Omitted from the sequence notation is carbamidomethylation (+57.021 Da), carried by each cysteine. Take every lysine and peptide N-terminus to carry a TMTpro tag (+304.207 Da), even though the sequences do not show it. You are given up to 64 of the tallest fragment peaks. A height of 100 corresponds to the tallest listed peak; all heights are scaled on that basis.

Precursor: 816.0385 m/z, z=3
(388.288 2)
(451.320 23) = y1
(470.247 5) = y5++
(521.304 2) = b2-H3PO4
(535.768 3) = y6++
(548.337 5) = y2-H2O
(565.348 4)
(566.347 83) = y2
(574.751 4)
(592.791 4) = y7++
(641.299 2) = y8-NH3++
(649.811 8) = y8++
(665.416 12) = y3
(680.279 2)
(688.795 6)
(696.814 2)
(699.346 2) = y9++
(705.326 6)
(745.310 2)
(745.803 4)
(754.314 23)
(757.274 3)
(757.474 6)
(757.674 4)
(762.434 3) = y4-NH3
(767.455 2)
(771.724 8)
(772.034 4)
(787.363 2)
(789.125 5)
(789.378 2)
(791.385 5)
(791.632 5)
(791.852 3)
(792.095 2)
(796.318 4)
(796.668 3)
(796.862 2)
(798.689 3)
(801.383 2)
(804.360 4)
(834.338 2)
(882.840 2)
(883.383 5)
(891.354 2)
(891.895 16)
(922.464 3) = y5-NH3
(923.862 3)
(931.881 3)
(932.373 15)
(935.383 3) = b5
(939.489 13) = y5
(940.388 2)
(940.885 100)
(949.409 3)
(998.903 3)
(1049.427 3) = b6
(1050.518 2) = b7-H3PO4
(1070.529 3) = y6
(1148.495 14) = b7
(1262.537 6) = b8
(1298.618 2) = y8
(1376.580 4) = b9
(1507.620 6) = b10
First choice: S[+79.9663]FSNDNVNNMCNVDK, probability 0.70 or SFS[+79.9663]NDNVNNMCNVDK, probability 0.30
Localization is not certain.
Observed mass: 2445.094 Da

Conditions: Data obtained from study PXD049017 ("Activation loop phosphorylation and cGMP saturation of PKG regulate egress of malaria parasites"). Sample origin: Plasmodium falciparum 3D7. Proteins were proteolysed with trypsin. Setup: Orbitrap Eclipse, CID.